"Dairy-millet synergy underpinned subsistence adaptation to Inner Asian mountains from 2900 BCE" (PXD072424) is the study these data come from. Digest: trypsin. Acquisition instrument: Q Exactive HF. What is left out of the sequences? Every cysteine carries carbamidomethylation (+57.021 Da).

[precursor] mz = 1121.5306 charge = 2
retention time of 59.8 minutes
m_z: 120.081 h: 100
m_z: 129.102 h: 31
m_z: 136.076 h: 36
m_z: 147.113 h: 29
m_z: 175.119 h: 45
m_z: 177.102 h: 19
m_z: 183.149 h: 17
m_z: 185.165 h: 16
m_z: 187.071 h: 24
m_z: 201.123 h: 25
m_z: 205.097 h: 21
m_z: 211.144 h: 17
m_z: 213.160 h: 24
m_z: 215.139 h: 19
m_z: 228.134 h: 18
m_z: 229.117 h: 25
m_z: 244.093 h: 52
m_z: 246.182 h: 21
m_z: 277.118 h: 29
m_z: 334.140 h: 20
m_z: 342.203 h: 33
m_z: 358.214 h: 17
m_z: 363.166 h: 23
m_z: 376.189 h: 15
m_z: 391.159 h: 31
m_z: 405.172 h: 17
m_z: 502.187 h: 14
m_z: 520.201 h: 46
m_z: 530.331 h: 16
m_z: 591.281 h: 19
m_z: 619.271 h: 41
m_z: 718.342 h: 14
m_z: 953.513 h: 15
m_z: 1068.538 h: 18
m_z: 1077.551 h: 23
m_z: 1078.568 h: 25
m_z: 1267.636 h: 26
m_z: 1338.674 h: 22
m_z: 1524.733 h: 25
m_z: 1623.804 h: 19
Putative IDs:
  DAGFEVVDAAAQDFFENAVVK	almost certain, 99%
Mods: none
Formula: C101H148N24O34
Monoisotopic mass: 2241.0590 Da
Precursor error: -5.5 ppm
Bond coverage: 13 of 20
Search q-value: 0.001
Observed mass: 2241.047 Da
Identified fragments: 147.113: y1 | 246.182: y2 | 530.331: y5 | 953.513: y8 | 1068.538: y9 | 1267.636: y11 | 1338.674: y12 | 1524.733: y14 | 1623.804: y15 | 187.071: b2 | 244.093: b3 | 391.159: b4 | 520.201: b5 | 619.271: b6 | 718.342: b7 | 129.102: y1-18 | 502.187: b5-18 | 363.166: a4 | 591.281: a6 | 177.102: int GF-28 | 201.123: int EV-28 | 205.097: int GF | 229.117: int EV | 277.118: int FE | 334.140: int GFE | 376.189: int FEV | 120.081: imm(F)